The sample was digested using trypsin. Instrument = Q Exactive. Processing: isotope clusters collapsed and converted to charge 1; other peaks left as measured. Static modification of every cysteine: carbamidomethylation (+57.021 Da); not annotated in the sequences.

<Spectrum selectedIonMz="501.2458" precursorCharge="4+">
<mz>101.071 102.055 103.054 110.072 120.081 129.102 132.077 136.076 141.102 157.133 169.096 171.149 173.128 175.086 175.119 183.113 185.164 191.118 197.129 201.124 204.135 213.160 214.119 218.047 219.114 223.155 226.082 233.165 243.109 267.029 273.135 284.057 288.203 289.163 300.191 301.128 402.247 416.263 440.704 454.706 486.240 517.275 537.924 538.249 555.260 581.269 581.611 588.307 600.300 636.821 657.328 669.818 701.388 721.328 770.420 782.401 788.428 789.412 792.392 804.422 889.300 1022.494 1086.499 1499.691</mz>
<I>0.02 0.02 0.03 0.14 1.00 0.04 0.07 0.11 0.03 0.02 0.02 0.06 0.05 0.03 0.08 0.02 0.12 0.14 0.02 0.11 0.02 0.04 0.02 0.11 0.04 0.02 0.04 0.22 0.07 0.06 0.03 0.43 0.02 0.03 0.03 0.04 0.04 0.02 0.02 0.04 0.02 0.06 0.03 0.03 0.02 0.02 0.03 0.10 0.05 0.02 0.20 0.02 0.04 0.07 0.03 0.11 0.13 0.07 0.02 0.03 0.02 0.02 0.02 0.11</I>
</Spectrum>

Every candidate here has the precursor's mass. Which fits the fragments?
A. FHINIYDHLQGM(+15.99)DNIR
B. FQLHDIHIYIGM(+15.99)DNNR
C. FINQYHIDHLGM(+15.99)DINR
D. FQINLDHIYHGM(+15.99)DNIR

C = FINQYHIDHLGM(+15.99)DINR. Matched b and y ions by option: 5 for A, 2 for B, 10 for C and 6 for D.

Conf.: 0.99
Assigned peaks: 101.071 = immonium Q | 110.072 = immonium H | 120.081 = immonium F | 136.076 = immonium Y | 175.119 = y1 | 233.165 = a2 | 243.109 = int. NQ | 273.135 = int. YH-CO | 289.163 = y2 | 301.128 = int. YH | 402.247 = y3 | 486.240 = y8²⁺ | 517.275 = y4 | 581.269 = y14³⁺ | 600.300 = y10²⁺ | 657.328 = y6-CH4SO | 721.328 = y6 | 770.420 = y7-CH4SO | 1086.499 = y9 | 1499.691 = y12